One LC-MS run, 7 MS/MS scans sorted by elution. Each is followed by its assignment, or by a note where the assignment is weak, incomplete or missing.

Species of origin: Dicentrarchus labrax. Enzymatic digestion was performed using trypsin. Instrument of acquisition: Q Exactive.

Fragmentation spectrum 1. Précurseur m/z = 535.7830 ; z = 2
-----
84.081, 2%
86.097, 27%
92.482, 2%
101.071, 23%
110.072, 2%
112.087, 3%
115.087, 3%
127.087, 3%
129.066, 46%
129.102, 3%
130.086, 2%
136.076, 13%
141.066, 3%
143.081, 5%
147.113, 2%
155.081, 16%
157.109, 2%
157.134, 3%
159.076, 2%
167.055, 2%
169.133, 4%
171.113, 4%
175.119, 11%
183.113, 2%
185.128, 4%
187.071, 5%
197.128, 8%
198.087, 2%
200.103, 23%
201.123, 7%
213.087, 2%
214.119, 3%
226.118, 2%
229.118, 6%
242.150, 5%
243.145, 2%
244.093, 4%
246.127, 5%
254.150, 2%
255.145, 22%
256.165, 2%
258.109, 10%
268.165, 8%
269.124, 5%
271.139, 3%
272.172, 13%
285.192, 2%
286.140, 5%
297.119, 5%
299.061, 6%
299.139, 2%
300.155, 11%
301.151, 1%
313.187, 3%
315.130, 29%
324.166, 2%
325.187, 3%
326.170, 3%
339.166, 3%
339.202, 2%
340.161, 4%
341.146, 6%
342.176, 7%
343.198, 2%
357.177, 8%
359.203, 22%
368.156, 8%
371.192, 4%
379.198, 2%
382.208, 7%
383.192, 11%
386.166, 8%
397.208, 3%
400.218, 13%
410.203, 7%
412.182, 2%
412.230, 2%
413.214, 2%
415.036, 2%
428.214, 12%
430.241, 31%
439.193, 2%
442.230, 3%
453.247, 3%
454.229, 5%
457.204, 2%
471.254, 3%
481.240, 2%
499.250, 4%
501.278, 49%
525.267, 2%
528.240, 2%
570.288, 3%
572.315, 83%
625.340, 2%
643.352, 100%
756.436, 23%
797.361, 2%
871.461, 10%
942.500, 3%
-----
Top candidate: GAADLAAAASPR, probability 0.75; or none of these, probability 0.25
Observed mass: 1069.551 Da
Fragment matches: 86.097 is imm. L/I, 101.071 is a2, 112.087 is imm. R-NH3, 115.087 is AA-CO internal, 129.066 is b2, 141.066 is AS-H2O internal, 143.081 is AA internal, 157.109 is y1-H2O, 157.134 is LA-CO internal, 159.076 is AS internal, 175.119 is y1, 185.128 is LA internal, 187.071 is AD internal, 200.103 is b3, 201.123 is DL-CO internal, 214.119 is AAA internal, 229.118 is DL internal, 255.145 is y2-NH3, 256.165 is LAA internal, 258.109 is AAD internal, 272.172 is y2, 297.119 is b4-H2O, 300.155 is ADL internal, 301.151 is AAAS internal, 315.130 is b4, 342.176 is y3-NH3, 359.203 is y3, 371.192 is AADL internal, 400.218 is a5, 410.203 is b5-H2O, 412.230 is y4-H2O, 413.214 is y4-NH3, 428.214 is b5, 430.241 is y4, 471.254 is a6, 481.240 is b6-H2O, 499.250 is b6, 501.278 is y5, 570.288 is b7, 572.315 is y6, 625.340 is y7-H2O, 643.352 is y7, 756.436 is y8, 871.461 is y9, 942.500 is y10

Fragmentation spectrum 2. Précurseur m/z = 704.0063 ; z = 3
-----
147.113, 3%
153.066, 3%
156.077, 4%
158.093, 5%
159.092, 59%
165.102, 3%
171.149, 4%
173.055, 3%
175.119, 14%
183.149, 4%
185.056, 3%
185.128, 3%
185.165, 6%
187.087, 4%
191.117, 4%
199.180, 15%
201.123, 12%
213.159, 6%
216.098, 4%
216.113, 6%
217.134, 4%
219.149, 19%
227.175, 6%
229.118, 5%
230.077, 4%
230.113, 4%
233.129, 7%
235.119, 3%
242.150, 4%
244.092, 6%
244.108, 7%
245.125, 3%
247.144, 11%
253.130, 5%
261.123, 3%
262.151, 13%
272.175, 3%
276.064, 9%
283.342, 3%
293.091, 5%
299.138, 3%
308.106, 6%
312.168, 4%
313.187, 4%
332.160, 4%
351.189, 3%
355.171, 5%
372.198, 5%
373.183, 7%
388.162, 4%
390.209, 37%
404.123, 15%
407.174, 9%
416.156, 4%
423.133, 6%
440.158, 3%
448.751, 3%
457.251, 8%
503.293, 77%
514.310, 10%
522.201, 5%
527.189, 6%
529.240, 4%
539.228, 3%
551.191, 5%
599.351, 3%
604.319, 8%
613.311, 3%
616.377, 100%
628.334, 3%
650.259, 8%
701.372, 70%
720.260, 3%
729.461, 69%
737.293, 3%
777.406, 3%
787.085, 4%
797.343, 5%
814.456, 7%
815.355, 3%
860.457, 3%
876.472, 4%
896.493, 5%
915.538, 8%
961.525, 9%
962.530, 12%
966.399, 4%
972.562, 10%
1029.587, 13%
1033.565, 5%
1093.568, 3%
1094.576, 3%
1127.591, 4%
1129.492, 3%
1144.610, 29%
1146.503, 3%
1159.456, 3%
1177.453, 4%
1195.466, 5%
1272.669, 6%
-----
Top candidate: VFC[+57.0215]DQSTQN[+0.9840]GGWLLIQSR, probability 0.99
Precursor mass error: +1.0 ppm
From protein: Fibrinogen beta chain (fgb, A0A8C4DSN1)
Observed mass: 2108.997 Da
Order taken from the database: V1-F2
Fragment matches: 158.093 is y1-NH3, 159.092 is imm. W, 173.055 is N[+0.9840]G internal, 175.119 is y1, 199.180 is LL-CO internal, 216.098 is QS internal, 216.113 is GW-CO internal, 219.149 is a2, 227.175 is LL internal, 230.077 is N[+0.9840]GG internal, 230.113 is TQ internal, 242.150 is IQ internal, 244.092 is DQ internal, 244.108 is GW internal, 245.125 is y2-NH3, 247.144 is b2, 262.151 is y2, 276.064 is C[+57.0215]D internal, 308.106 is FC[+57.0215] internal, 372.198 is y3-H2O, 373.183 is y3-NH3, 390.209 is y3, 404.123 is C[+57.0215]DQ internal, 407.174 is b3, 416.156 is N[+0.9840]GGW internal, 423.133 is FC[+57.0215]D internal, 503.293 is y4, 522.201 is b4, 551.191 is FC[+57.0215]DQ internal, 599.351 is y5-NH3, 616.377 is y5, 650.259 is b5, 720.260 is b6-NH3, 729.461 is y6, 737.293 is b6, 915.538 is y7, 966.399 is b8, 972.562 is y8, 1029.587 is y9, 1127.591 is y10-NH3, 1144.610 is y10, 1177.453 is b11-H2O, 1195.466 is b11, 1272.669 is y11

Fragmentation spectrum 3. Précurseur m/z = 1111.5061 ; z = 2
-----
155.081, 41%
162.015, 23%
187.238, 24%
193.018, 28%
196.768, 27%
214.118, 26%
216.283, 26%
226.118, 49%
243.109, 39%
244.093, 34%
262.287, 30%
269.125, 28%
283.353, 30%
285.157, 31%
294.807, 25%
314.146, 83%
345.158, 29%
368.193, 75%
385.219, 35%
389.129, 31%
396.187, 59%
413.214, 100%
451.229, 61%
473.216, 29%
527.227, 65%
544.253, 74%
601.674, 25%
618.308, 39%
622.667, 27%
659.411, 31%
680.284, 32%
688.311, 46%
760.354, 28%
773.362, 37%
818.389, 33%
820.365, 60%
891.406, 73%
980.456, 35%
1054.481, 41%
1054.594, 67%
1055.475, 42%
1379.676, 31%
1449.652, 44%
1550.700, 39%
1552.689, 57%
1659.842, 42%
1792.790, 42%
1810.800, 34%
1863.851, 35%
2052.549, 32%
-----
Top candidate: AGANVMQTFTFYASDDKLEN, probability 0.90
Precursor mass error: -0.9 ppm
Observed mass: 2220.998 Da
Termini: one end was not made by the enzyme
Order taken from the database: A1-N4, F9-Y12, S14-D15, D16-N20
Fragment matches: 243.109 is GAN internal, 244.093 is y2-H2O, 285.157 is ANV internal, 314.146 is b4, 345.158 is NVM internal, 385.219 is a5, 389.129 is ASDD internal, 396.187 is b5-NH3, 413.214 is b5, 473.216 is NVMQ internal, 527.227 is b6-NH3, 544.253 is b6, 618.308 is y5, 773.362 is b8, 820.365 is y7, 891.406 is y8, 1449.652 is y12, 1550.700 is y13, 1792.790 is y15-NH3

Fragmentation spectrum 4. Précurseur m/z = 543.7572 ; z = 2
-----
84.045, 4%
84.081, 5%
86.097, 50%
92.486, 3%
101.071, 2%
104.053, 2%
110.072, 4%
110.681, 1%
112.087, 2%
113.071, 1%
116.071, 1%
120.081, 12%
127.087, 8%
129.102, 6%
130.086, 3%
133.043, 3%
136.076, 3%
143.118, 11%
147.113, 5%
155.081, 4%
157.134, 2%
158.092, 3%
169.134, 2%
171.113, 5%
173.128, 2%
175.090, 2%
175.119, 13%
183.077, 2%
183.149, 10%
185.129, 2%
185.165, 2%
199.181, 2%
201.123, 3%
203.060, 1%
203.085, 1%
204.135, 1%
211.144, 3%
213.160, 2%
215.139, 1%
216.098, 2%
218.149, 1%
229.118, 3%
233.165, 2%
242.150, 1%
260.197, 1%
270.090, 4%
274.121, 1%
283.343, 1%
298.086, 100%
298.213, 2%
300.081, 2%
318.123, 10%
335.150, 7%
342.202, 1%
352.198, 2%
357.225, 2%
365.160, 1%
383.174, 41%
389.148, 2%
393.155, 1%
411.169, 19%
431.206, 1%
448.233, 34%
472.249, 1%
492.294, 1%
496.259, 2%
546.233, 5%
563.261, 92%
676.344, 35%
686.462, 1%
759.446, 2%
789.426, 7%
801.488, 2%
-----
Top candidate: C[+39.9949]GPLIDLC[+57.0215]R, probability 0.75; or none of these, probability 0.25
Observed mass: 1085.500 Da
Fragment matches: 86.097 is imm. L/I, 112.087 is imm. R-NH3, 127.087 is GP-CO internal, 133.043 is imm. C(cam), 155.081 is GP internal, 158.092 is y1-NH3, 175.119 is y1, 183.149 is PL-CO internal, 201.123 is ID-CO internal, 211.144 is PL internal, 229.118 is ID internal, 270.090 is a3, 274.121 is LC[+57.0215] internal, 298.086 is b3, 318.123 is y2-NH3, 335.150 is y2, 342.202 is LID internal, 383.174 is a4, 389.148 is DLC[+57.0215] internal, 393.155 is b4-H2O, 411.169 is b4, 431.206 is y3-NH3, 448.233 is y3, 546.233 is y4-NH3, 563.261 is y4, 676.344 is y5, 789.426 is y6

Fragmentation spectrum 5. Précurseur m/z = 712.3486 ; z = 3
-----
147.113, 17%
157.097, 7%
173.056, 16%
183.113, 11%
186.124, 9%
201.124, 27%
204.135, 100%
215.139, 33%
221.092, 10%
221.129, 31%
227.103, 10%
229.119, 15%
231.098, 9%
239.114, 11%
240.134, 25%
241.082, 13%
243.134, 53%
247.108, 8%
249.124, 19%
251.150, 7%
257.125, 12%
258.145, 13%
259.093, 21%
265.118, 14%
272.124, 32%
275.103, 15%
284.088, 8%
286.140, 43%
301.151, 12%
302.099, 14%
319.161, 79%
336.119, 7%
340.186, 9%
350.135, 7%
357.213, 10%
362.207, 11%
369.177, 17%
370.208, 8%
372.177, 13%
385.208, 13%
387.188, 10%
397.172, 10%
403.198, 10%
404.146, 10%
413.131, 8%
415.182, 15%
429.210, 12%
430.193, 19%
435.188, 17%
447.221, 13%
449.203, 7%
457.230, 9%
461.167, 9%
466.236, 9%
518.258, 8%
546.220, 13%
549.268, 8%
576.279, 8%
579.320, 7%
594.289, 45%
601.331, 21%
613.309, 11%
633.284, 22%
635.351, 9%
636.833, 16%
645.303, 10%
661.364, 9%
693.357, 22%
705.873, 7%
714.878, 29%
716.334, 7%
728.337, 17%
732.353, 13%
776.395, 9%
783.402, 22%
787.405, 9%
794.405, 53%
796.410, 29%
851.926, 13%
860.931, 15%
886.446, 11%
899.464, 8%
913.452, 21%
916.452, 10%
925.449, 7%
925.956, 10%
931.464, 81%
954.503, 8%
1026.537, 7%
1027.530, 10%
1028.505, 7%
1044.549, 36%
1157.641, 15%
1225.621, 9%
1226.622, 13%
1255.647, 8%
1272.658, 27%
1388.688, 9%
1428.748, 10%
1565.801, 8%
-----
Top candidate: GDLEEYGVDLLHTVFQN[+0.9840]GK, probability 0.99
Precursor mass error: +1.0 ppm
From protein: Nicotinamide phosphoribosyltransferase (nampt1, A0A8C4IQ39)
Observed mass: 2134.024 Da
Order taken from the database: G1-D2, G7-V8
Fragment matches: 147.113 is y1, 157.097 is GV internal, 173.056 is b2, 183.113 is TV-H2O internal, 186.124 is y2-H2O, 201.124 is TV internal, 204.135 is y2, 215.139 is LE-CO internal, 221.092 is YG internal, 229.119 is DL internal, 231.098 is EE-CO internal, 239.114 is HT internal, 241.082 is EE-H2O internal, 243.134 is LE internal, 251.150 is LH internal, 258.145 is a3, 259.093 is EE internal, 272.124 is GVD internal, 286.140 is b3, 301.151 is y3-H2O, 319.161 is y3, 350.135 is EYG internal, 372.177 is LEE internal, 385.208 is GVDL internal, 387.188 is a4, 397.172 is b4-H2O, 415.182 is b4, 429.210 is y4-H2O, 430.193 is y4-NH3, 435.188 is YGVD internal, 447.221 is y4, 449.203 is EYGV internal, 457.230 is y8-H2O^2+, 466.236 is y8^2+, 579.320 is y10^2+, 594.289 is y5, 636.833 is y11^2+, 693.357 is y6, 705.873 is y13-H2O^2+, 714.878 is y13^2+, 776.395 is y7-H2O, 787.405 is y14-H2O^2+, 794.405 is y7, 796.410 is y14^2+, 851.926 is y15-H2O^2+, 860.931 is y15^2+, 913.452 is y8-H2O, 916.452 is y16-H2O^2+, 925.449 is y16^2+, 925.956 is y16^2+ isotope, 931.464 is y8, 1026.537 is y9-H2O, 1027.530 is y9-NH3, 1044.549 is y9, 1157.641 is y10, 1272.658 is y11, 1428.748 is y13

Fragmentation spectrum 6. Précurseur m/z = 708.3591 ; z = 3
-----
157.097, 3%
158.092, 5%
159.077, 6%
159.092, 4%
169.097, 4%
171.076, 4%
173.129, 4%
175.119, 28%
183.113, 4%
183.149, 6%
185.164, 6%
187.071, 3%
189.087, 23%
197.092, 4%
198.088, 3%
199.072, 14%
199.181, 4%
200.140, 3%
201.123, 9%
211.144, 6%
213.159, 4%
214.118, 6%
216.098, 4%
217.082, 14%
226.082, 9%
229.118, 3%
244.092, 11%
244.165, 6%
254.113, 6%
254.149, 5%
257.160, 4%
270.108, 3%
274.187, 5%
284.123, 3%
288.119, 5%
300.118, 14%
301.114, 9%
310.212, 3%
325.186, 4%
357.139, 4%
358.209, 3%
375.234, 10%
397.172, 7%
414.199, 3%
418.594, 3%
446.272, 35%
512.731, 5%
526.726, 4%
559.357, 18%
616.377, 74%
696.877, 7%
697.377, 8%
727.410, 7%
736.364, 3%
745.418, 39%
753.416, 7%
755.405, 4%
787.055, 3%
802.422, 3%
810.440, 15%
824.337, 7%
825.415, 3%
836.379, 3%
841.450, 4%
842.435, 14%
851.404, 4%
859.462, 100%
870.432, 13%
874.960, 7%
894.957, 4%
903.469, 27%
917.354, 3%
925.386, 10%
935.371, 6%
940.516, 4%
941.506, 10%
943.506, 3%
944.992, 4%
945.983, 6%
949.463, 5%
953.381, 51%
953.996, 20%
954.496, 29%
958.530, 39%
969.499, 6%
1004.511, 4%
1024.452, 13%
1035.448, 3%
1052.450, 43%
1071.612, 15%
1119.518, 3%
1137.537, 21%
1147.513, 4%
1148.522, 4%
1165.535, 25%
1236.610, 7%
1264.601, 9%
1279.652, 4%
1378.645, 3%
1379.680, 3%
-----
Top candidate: DTTGENIAEVLVNEGLATVR with a sodium ion in place of a proton (+21.982 Da); the site is not settled, probability 0.90
From protein: Staphylococcal nuclease domain-containing protein (snd1, A0A8C4P0P1)
Observed mass: 2122.055 Da
Fragment matches: 158.092 is y1-NH3, 159.077 is TG internal, 173.129 is TV-CO internal, 175.119 is y1, 183.113 is TV-H2O internal, 185.164 is VL-CO internal, 187.071 is GE internal, 189.087 is a2, 199.072 is b2-H2O, 201.123 is TV internal, 213.159 is VL internal, 214.118 is VN internal, 216.098 is EN-CO internal, 217.082 is b2, 226.082 is EN-H2O internal, 244.092 is EN internal, 257.160 is y2-NH3, 270.108 is TGE-H2O internal, 274.187 is y2, 288.119 is TGE internal, 300.118 is b3-H2O, 301.114 is GEN internal, 357.139 is b4-H2O, 358.209 is y3-NH3, 375.234 is y3, 414.199 is GENI internal, 446.272 is y4, 559.357 is y5, 616.377 is y6, 696.877 is y13^2+, 697.377 is y13^2+ isotope, 727.410 is y7-H2O, 745.418 is y7, 753.416 is y14^2+, 810.440 is y15^2+, 841.450 is y8-H2O, 842.435 is y8-NH3, 859.462 is y8, 874.960 is y16^2+, 894.957 is y17-NH3^2+, 903.469 is y17^2+, 925.386 is a9, 935.371 is b9-H2O, 940.516 is y9-H2O, 941.506 is y9-NH3, 944.992 is y18-H2O^2+, 953.381 is b9, 953.996 is y18^2+, 954.496 is y18^2+ isotope, 958.530 is y9, 1004.511 is y19^2+, 1024.452 is a10, 1052.450 is b10, 1071.612 is y10, 1137.537 is a11, 1147.513 is b11-H2O, 1148.522 is b11-H2O isotope, 1165.535 is b11, 1236.610 is a12, 1264.601 is b12, 1378.645 is b13

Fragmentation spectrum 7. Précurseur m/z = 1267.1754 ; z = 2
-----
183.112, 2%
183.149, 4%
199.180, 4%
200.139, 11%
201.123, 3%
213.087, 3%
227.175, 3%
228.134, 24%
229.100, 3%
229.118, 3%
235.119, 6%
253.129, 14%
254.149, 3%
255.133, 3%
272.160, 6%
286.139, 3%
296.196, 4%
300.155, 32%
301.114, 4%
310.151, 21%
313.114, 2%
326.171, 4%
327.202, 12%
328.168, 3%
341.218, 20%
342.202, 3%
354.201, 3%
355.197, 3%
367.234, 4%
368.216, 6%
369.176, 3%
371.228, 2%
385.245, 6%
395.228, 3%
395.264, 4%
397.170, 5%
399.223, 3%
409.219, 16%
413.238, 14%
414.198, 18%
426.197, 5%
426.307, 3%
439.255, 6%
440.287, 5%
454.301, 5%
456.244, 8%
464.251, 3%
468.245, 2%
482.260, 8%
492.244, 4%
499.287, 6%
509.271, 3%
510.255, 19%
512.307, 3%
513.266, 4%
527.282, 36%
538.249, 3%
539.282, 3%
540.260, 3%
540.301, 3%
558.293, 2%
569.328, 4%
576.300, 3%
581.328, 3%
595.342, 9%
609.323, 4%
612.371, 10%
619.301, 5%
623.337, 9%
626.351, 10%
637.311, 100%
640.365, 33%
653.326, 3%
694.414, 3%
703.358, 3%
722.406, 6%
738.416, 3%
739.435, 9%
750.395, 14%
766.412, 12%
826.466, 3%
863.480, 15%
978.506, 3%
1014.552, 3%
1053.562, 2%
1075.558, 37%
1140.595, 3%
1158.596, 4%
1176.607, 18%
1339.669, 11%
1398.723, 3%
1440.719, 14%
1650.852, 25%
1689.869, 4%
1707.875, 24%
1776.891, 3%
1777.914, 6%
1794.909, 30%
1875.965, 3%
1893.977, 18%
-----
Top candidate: ADIINIVSGPITYTPDLLPMVGPH, probability 0.99
Precursor mass error: +2.5 ppm
From protein: Dimethylglycine dehydrogenase, mitochondrial (dmgdh, A0A8C4DC00)
Observed mass: 2532.336 Da
Termini: one end was not made by the enzyme
Order taken from the database: A1-I3, P10-I11, P23-H24
Fragment matches: 199.180 is II-CO internal, 200.139 is IN-CO internal, 201.123 is DI-CO internal, 213.087 is PD internal, 227.175 is II internal, 228.134 is IN internal, 229.100 is PM internal, 229.118 is DI internal, 235.119 is y2-H2O, 253.129 is y2, 254.149 is VGP internal, 272.160 is a3, 300.155 is b3, 310.151 is y3, 326.171 is PDL internal, 327.202 is NIV internal, 328.168 is PMV internal, 341.218 is IIN internal, 342.202 is DII internal, 355.197 is SGPI internal, 385.245 is a4, 395.228 is b4-H2O, 409.219 is y4, 413.238 is b4, 439.255 is PDLL internal, 440.287 is INIV internal, 454.301 is IINI internal, 456.244 is DIIN internal, 499.287 is a5, 509.271 is b5-H2O, 510.255 is b5-NH3, 527.282 is b5, 540.260 is y5, 576.300 is PITYT internal, 612.371 is a6, 623.337 is b6-NH3, 637.311 is y6, 640.365 is b6, 722.406 is b7-NH3, 739.435 is b7, 750.395 is y7, 826.466 is b8, 863.480 is y8, 978.506 is y9, 1075.558 is y10, 1158.596 is y11-H2O, 1176.607 is y11, 1339.669 is y12, 1440.719 is y13, 1650.852 is y15, 1689.869 is y16-H2O, 1707.875 is y16, 1776.891 is y17-H2O, 1794.909 is y17, 1875.965 is y18-H2O, 1893.977 is y18